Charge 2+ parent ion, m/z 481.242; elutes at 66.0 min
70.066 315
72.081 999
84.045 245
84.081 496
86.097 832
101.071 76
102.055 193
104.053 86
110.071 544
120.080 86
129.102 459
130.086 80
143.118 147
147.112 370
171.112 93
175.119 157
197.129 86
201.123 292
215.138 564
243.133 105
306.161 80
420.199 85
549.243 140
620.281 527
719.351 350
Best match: EIVAEMNR
Reliability: high
Not ruled out: none in contention
Calculated monoisotopic mass: 960.4699 Da
Species: Pseudomonas putida
Measured neutral mass: 960.469 Da
Peak assignments: y1 (175.119), y3 (420.199), y4 (549.243), y5 (620.281), y6 (719.351), b2 (243.133), a1 (102.055), a2 (215.138), internal VA-CO (143.118), internal VA (171.112), immonium V (72.081), immonium E-H2O (84.045), immonium L/I (86.097), immonium M (104.053)

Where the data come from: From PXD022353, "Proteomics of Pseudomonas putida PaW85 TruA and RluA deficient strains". The material is from Pseudomonas putida KT2440. Conditions of this sample: strain: PaW85 (KT2440 isogenic); material: whole cells; genotype: truA deletion; medium: M9 glucose + casamino acids; time: mid-log phase. The protease here was trypsin. For these measurements the instrument was LTQ Orbitrap XL.